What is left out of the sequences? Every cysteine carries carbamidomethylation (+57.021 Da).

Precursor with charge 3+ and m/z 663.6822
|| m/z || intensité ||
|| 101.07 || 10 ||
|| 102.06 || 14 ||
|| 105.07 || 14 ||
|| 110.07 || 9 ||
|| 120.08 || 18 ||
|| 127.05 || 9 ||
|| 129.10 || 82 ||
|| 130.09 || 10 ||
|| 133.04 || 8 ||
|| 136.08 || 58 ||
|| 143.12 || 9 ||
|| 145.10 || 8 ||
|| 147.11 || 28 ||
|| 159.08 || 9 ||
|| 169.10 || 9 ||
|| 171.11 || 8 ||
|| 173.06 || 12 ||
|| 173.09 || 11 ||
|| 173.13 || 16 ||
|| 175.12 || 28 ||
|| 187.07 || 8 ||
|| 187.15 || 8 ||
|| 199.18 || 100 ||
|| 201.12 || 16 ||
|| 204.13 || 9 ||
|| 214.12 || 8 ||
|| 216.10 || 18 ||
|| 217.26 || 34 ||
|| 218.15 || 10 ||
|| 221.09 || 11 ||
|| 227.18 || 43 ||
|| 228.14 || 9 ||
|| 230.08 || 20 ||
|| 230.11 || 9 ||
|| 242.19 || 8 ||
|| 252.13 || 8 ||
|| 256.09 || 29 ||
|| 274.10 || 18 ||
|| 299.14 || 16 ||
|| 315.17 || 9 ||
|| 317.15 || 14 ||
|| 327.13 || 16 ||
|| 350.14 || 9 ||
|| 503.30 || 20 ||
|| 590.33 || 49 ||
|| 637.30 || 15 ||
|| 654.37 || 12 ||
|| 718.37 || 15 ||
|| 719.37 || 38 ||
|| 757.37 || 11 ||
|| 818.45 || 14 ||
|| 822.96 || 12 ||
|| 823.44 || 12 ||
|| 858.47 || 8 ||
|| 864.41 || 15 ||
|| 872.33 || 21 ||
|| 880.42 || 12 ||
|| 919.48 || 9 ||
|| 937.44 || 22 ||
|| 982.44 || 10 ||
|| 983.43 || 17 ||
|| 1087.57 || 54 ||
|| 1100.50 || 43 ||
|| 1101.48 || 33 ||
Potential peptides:
- GDTATNTLKPATVESGATVR - 99%
Mods: none
Chemical formula: C82H141N25O32
Error: +3.7 ppm
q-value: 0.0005
Observed mass: 1988.025 Da
Order not shown by the fragments: G1-D2, T5-K9, P10-A11, G16-V19
What each peak is:
- immonium E, 102.06
- b2, 173.06
- y1, 175.12
- int(SGA), 216.10
- int(GAT), 230.11
- b3-18, 256.09
- b3, 274.10
- int(TNT-18), 299.14
- int(TNT), 317.15
- b4-18, 327.13
- y5, 503.30
- y6, 590.33
- y7, 719.37
- y8, 818.45
- y16^2+, 822.96
- y17^2+, 858.47
- y9, 919.48
- y11, 1087.57
Another precursor seems to contribute: IIYGGSVTGATCK/2 at m/z 663.84, with y1 147.11, b2 227.18, y6 637.30, y9 880.42, y10 937.44, y11 1100.50

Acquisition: Protease used: trypsin. Fragmented using HCD.